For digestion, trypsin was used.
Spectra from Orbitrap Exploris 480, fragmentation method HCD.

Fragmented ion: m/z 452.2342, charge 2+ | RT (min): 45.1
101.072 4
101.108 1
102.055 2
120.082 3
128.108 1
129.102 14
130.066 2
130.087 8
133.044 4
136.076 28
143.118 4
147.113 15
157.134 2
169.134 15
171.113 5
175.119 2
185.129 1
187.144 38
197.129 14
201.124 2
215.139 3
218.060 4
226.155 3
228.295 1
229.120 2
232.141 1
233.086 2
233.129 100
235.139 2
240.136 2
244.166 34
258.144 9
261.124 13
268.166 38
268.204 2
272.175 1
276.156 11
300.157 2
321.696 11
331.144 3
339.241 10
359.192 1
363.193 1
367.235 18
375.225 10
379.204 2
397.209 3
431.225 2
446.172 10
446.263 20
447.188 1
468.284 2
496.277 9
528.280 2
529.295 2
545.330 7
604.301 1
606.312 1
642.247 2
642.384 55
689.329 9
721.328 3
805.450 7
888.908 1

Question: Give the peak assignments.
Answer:
  147.113 y1
  244.166 y2
  359.192 y3
  529.295 y5
  689.329 y6
  215.139 b2
  129.102 y1-H2O
  130.087 y1-NH3
  226.155 y2-H2O
  197.129 b2-H2O
  187.144 a2
  331.144 IC[+57.0215]G internal
  446.172 C[+57.0215]GLD internal
  101.108 imm K
  133.044 imm C(cam)

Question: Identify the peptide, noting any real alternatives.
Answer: TIC[+57.0215]GLDPK
Confidence: 0.98

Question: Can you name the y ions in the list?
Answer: y1, y2, y3, y5 and y6.

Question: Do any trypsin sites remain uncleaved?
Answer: It has none.

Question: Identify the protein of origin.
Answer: Cadherin domain-containing protein (A0A8R2R963), residues 306 to 313 (other genes whose proteins hold it: 1).